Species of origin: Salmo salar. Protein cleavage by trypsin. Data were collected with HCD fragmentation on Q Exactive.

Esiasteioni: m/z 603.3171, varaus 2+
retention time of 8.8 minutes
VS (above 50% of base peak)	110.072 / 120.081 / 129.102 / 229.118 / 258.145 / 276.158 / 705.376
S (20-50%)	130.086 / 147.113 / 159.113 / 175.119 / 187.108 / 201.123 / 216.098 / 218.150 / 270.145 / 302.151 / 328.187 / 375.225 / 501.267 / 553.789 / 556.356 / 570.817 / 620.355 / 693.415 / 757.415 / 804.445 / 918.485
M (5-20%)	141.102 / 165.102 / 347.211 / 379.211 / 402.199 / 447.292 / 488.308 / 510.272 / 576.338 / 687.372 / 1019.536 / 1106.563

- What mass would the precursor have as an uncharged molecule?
  1204.620 Da. Working: subtract the proton mass 1.00728 from the m/z, then multiply by 2.

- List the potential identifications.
  VSTNVEETKAK (90%)

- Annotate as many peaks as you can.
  [(129.102, "y1-H2O"), (130.086, "y1-NH3"), (147.113, "y1"), (159.113, "a2"), (187.108, "b2"), (201.123, "y2-NH3"), (218.150, "y2"), (270.145, "b3-H2O"), (402.199, "b4"), (447.292, "y4"), (501.267, "b5"), (510.272, "y9 2+"), (553.789, "y10 2+"), (576.338, "y5"), (687.372, "y6-H2O"), (705.376, "y6"), (804.445, "y7"), (918.485, "y8"), (1019.536, "y9"), (1106.563, "y10")]

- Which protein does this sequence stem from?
  Apolipoprotein A-I (APOA1, B5XBH3), residues 172 to 182.

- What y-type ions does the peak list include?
  y1, y2, y4, y5, y6, y7, y8, y9 and y10.

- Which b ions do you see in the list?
  b2, b4 and b5.